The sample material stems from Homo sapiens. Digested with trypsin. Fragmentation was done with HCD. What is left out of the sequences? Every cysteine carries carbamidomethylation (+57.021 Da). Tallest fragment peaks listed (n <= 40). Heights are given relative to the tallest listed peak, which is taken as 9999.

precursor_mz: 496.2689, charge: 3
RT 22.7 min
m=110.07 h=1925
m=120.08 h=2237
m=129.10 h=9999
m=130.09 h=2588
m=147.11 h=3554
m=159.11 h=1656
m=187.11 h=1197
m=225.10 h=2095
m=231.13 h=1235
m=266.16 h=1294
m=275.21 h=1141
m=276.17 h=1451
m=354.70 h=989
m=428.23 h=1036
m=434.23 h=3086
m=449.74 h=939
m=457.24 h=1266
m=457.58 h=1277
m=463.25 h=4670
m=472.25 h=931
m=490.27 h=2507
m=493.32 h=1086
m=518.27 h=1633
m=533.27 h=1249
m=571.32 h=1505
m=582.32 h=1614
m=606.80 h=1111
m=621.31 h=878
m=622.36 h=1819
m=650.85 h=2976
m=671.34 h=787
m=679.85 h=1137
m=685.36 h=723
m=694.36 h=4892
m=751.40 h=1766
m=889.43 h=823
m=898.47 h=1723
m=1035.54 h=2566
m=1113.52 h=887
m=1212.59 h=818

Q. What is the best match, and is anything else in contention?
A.
* VSHKHFEEAFKK [99%]

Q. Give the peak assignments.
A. 110.07 Imm-H | 120.08 Imm-F | 129.10 y1-H2O+ | 130.09 y1-NH3+ | 147.11 y1+ | 159.11 a2+ | 187.11 b2+ | 225.10 int. SH | 266.16 int. HK | 275.21 y2+ | 276.17 int. FK | 434.23 y10+++ | 449.74 y7++ | 463.25 y11+++ | 490.27 precursor-H2O+++ | 493.32 y4+ | 518.27 y8++ | 533.27 b9++ | 571.32 b5-H2O+ | 582.32 y9++ | 606.80 b10++ | 622.36 y5+ | 650.85 y10++ | 685.36 y11-H2O++ | 694.36 y11++ | 751.40 y6+ | 898.47 y7+ | 1035.54 y8+ | 1212.59 b10+